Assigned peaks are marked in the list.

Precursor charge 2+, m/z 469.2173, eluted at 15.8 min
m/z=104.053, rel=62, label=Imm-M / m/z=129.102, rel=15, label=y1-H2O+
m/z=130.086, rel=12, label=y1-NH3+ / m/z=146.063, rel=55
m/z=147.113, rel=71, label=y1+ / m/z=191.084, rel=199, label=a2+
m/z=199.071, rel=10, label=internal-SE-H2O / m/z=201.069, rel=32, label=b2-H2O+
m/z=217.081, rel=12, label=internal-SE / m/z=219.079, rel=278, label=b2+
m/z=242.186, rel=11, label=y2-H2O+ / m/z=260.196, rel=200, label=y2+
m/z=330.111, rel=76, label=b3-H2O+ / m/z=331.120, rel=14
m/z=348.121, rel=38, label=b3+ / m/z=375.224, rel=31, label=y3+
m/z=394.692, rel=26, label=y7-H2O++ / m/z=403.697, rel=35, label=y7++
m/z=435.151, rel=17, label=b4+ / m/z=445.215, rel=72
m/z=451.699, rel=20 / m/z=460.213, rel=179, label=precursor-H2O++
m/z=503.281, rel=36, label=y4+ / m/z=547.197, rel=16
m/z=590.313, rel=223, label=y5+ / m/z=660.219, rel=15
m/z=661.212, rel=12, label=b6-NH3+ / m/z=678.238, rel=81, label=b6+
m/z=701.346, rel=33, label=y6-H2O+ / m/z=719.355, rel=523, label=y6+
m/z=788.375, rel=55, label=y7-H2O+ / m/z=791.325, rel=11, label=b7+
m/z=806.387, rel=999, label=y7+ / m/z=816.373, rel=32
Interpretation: MSESQDIK
Reliability: firm
Competing matches: none
Modified residues: none
Formula: C37H64N10O16S
Calculated monoisotopic mass: 936.4222 Da
Intensity explained: 94%
Backbone bonds with an ion: 7 of 7

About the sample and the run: Experimental condition: run type: standard. Tandem mass spectra were obtained by HCD. Origin: chemical peptide synthesis.